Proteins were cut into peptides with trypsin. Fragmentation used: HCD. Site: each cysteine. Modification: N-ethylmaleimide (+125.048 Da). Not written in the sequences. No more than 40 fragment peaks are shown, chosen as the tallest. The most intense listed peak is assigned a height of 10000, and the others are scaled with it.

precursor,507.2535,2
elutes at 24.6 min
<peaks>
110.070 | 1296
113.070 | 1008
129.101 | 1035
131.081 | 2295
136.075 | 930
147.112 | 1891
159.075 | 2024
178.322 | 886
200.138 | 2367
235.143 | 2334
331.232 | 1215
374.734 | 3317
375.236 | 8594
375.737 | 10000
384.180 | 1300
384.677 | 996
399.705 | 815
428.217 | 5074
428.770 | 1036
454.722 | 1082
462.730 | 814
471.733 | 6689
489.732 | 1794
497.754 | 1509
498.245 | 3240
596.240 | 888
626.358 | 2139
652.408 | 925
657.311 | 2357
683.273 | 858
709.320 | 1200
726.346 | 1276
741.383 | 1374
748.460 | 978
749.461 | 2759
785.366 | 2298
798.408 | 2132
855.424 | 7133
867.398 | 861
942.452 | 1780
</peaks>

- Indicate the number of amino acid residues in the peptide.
  Length: 11 residues.

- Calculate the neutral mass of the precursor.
  M = (m/z − 1.00728) × 2 = 1012.492 Da.

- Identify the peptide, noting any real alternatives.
  ASGGDSAHALK (99%)

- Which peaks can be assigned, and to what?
  y9 (855.42) | y10++ (471.73) | y9++ (428.22) | parent-H2O++ (498.25) | a2 (131.08) | y6 (626.36) | y8 (798.41) | b2 (159.08) | y1 (147.11) | y10 (942.45) | y7 (741.38) | imm(H) (110.07) | y3 (331.23) | y1-H2O (129.10) | b10 (867.40) | b8 (683.27) | y8++ (399.71) | y10-H2O++ (462.73)

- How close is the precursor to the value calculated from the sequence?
  From the calculated m/z, 507.2542, an error of -1.3 ppm follows.

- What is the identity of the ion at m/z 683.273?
  At m/z 683.273 the ion is b8, which denotes the first 8 residues (ASGGDSAH), charge 1+.

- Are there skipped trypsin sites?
  None were missed.